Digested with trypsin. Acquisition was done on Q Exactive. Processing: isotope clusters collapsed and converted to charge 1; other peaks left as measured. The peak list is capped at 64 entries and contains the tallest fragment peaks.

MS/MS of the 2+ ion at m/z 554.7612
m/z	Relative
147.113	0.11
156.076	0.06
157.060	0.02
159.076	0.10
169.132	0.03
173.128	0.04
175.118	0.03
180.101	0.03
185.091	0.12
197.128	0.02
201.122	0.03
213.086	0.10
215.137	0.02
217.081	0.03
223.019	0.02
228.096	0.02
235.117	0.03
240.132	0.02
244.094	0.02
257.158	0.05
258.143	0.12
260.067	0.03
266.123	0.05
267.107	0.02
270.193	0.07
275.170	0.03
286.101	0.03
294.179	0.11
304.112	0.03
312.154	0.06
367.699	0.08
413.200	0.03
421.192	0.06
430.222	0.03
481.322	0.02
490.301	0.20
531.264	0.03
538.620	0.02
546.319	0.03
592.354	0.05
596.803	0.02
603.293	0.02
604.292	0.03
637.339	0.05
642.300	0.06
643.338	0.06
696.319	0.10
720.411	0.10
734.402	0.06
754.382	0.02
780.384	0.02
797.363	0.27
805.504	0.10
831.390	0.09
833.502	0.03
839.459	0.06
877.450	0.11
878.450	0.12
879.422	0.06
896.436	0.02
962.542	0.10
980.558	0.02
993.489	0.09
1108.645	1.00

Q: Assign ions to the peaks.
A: y1 = 156.076, y3 = 421.192, y5 = 696.319, y6 = 797.363, y7 = 896.436, y8 = 993.489, b2 = 213.086, b3 = 312.154, b4 = 413.200, y2-H2O = 266.123, y2-NH3 = 267.107, a2 = 185.091

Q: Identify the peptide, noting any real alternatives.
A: DPVTFQHQH 99%